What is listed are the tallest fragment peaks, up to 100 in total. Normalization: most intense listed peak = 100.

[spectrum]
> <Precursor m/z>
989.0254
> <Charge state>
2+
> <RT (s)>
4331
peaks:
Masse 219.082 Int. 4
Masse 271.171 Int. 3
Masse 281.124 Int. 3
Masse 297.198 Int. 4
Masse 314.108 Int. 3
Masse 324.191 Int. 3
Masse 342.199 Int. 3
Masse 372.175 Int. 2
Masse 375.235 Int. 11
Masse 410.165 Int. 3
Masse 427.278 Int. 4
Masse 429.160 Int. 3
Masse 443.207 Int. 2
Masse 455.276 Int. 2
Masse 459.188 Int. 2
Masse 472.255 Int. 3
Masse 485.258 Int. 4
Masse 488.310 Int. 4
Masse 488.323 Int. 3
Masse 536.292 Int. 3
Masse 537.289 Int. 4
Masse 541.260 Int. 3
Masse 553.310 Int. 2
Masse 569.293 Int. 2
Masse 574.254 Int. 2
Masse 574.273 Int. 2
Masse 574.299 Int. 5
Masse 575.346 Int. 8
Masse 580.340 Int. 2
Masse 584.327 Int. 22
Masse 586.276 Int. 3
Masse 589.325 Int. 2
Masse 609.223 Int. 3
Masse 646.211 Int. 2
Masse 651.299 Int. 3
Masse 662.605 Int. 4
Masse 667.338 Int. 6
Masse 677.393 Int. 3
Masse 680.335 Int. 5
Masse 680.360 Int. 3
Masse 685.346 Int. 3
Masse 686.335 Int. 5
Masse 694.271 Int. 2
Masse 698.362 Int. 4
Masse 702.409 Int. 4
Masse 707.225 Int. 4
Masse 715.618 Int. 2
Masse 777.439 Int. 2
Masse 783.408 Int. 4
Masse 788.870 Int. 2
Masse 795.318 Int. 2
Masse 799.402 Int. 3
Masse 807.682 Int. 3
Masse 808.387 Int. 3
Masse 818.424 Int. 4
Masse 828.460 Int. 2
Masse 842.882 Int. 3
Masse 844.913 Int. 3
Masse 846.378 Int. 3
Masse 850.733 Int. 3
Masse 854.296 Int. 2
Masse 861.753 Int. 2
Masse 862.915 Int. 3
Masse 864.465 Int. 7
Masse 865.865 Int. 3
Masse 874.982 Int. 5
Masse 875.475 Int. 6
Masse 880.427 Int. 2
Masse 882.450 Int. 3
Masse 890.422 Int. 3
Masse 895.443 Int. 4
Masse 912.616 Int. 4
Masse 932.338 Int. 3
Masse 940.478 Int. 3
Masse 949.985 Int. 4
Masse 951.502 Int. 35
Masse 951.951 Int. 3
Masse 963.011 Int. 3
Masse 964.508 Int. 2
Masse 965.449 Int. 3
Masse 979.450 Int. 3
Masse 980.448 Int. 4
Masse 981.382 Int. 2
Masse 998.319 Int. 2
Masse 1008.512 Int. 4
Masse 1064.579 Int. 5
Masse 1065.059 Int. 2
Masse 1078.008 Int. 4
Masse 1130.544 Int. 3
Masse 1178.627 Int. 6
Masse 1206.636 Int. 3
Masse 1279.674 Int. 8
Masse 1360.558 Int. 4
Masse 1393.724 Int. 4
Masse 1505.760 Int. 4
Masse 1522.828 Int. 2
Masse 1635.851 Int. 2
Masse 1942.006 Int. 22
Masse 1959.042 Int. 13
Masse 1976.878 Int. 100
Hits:
#1 EVLLENTNLSSTTSLSLR [99%]
Modifications: none
Molecular formula: C83H145N23O32
Theoretical neutral mass: 1976.0426 Da
Intensity explained: 30%
Cleavages seen: 13 of 17
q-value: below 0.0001
Species: Bos taurus
Measured neutral mass: 1976.036 Da
Residues whose order the peaks leave open: E1-V2, S16-R18
Peak labels: 375.235 (y3), 488.323 (y4), 575.346 (y5), 777.439 (y7), 864.465 (y8), 951.502 (y9), 1064.579 (y10), 1178.627 (y11), 1279.674 (y12), 1393.724 (y13), 1635.851 (y15), 818.424 (y15++), 874.982 (y16++), 342.199 (b3), 455.276 (b4), 584.327 (b5), 698.362 (b6), 799.402 (b7), 271.171 (y2-NH3), 1505.760 (y14-NH3), 324.191 (b3-H2O), 680.360 (b6-H2O), 895.443 (b8-H2O), 1008.512 (b9-H2O)

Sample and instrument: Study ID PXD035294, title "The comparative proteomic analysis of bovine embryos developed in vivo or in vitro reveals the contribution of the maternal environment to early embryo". This one is from Bos taurus. The study compares the proteome of bovine embryos developed in vivo (recovered from superovulated, inseminated donors) with embryos produced in vitro, to assess the maternal contribution to early development. Pools of 4 grade-1 embryos at five stages (4-6 cell, 8-12 cell, morula, compact morula, blastocyst) were analysed by label-free quantitative nanoLC-MS/MS, with 3-4 pools per origin and stage. The sample: material: pool of 4 embryos; time: 4-6 cell stage. The proteins underwent trypsin digestion. Run on timsTOF.